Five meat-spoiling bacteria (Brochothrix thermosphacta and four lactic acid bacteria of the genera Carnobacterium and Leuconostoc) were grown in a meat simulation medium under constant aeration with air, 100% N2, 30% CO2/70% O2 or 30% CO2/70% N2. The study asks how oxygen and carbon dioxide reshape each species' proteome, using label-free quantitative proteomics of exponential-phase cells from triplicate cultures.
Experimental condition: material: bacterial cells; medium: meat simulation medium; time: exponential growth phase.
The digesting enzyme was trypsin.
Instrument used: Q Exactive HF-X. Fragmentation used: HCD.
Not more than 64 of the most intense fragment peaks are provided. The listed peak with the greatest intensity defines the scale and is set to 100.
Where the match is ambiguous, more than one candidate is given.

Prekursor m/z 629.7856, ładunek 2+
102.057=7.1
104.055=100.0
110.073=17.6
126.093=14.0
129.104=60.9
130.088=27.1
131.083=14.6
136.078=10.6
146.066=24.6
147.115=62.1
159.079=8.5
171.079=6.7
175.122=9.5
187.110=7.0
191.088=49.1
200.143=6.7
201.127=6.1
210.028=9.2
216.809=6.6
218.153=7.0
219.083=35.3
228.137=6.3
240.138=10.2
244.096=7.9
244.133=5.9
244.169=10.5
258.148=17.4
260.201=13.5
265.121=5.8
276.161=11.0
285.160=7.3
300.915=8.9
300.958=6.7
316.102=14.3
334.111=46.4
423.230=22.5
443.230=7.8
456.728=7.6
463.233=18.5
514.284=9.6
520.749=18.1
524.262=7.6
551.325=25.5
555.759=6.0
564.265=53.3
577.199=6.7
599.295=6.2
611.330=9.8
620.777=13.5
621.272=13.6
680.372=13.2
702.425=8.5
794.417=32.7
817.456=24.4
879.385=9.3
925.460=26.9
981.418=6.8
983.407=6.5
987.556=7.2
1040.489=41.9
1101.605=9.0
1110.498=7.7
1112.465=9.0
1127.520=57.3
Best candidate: MSDMNEKFEK
Confidence: confident, 99%
Not ruled out: -
Mods: none
Formula: C52H83N13O19S2
Mass error: +15.6 ppm
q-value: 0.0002
Neutral mass: 1257.557 Da
Residues whose order the peaks leave open: none
Fragment assignments:
102.057=7.1 imm E
104.055=100.0 imm M
110.073=17.6 ?
126.093=14.0 ?
129.104=60.9 y1-H2O
130.088=27.1 y1-NH3
131.083=14.6 ?
136.078=10.6 ?
146.066=24.6 ?
147.115=62.1 y1
159.079=8.5 ?
171.079=6.7 ?
175.122=9.5 ?
187.110=7.0 ?
191.088=49.1 a2
200.143=6.7 ?
201.127=6.1 ?
210.028=9.2 ?
216.809=6.6 ?
218.153=7.0 ?
219.083=35.3 b2
228.137=6.3 ?
240.138=10.2 ?
244.096=7.9 internal NE
244.133=5.9 ?
244.169=10.5 ?
258.148=17.4 y2-H2O
260.201=13.5 ?
265.121=5.8 ?
276.161=11.0 y2
285.160=7.3 ?
300.915=8.9 ?
300.958=6.7 ?
316.102=14.3 b3-H2O
334.111=46.4 b3
423.230=22.5 y3
443.230=7.8 ?
456.728=7.6 ?
463.233=18.5 y7++
514.284=9.6 ?
520.749=18.1 y8++
524.262=7.6 ?
551.325=25.5 y4
555.759=6.0 ?
564.265=53.3 y9++
577.199=6.7 ?
599.295=6.2 ?
611.330=9.8 ?
620.777=13.5 p-H2O++
621.272=13.6 p-NH3++
680.372=13.2 y5
702.425=8.5 ?
794.417=32.7 y6
817.456=24.4 ?
879.385=9.3 ?
925.460=26.9 y7
981.418=6.8 ?
983.407=6.5 b8
987.556=7.2 ?
1040.489=41.9 y8
1101.605=9.0 ?
1110.498=7.7 y9-NH3
1112.465=9.0 b9
1127.520=57.3 y9